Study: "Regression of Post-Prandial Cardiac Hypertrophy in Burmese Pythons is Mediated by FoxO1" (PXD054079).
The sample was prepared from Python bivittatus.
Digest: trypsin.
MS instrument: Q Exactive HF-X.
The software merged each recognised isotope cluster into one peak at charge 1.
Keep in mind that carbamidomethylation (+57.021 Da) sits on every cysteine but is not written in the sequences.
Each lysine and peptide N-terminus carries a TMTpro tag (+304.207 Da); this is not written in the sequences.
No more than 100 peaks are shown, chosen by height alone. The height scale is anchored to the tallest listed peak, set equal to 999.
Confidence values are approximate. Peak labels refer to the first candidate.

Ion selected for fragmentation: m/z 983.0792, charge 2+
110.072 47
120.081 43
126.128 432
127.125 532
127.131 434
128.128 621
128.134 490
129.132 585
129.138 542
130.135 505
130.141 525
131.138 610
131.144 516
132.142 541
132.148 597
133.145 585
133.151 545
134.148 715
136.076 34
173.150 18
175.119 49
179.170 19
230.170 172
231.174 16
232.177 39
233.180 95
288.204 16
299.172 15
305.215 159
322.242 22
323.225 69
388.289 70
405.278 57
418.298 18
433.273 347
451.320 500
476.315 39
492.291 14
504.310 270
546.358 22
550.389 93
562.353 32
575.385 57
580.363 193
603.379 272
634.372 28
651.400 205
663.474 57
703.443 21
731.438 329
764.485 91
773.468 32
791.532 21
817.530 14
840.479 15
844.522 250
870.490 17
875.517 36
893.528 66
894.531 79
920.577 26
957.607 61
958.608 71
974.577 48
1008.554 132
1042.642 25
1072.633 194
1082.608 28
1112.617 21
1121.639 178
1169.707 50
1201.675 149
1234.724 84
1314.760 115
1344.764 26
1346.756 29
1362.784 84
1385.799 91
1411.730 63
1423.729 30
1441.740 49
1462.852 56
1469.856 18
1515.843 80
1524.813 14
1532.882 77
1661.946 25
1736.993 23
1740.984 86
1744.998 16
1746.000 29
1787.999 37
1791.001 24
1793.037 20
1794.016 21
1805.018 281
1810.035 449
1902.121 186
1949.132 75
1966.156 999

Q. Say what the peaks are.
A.
y1 +K 451.320
y2 +E 580.363
y3 +A 651.400
y4 +L 764.485
y5 +E 893.528
y6 +D 1008.554
y7 +L 1121.639
y8 +I 1234.724
y9 +Q 1362.784
y11 +AV 1532.882
b1 +Q 433.273
b2 +A 504.310
b3 +V 603.379
b4 +Q 731.438
b5 +I 844.522
b6 +L 957.607
b7 +D 1072.633
b8 +E 1201.675
b9 +L 1314.760
b10 +A 1385.799
y2-H2O 562.353
y3-NH3 634.372
y5-H2O 875.517
y9-H2O 1344.764
a1 405.278
a2 476.315
a3 575.385
a4 703.443
internal AVQ 299.172
cleaved tag 305.215
tag reporter 126.128
tag reporter 127.125
tag reporter 127.131
tag reporter 128.128
tag reporter 128.134
tag reporter 129.132
tag reporter 129.138
tag reporter 130.135
tag reporter 130.141
tag reporter 131.138
tag reporter 131.144
tag reporter 132.142
tag reporter 132.148
tag reporter 133.145
tag reporter 133.151
tag reporter 134.148
b6 isotope 958.608

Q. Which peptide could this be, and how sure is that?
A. QAVQILDELAEK
Est. probability: 99%
Alternatives: none

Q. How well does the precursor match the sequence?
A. theoretical_mz=983.0792; error=0.0 ppm.

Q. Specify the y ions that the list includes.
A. y1, y2, y3, y4, y5, y6, y7, y8, y9 and y11.

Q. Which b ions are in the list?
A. b1, b2, b3, b4, b5, b6, b7, b8, b9 and b10.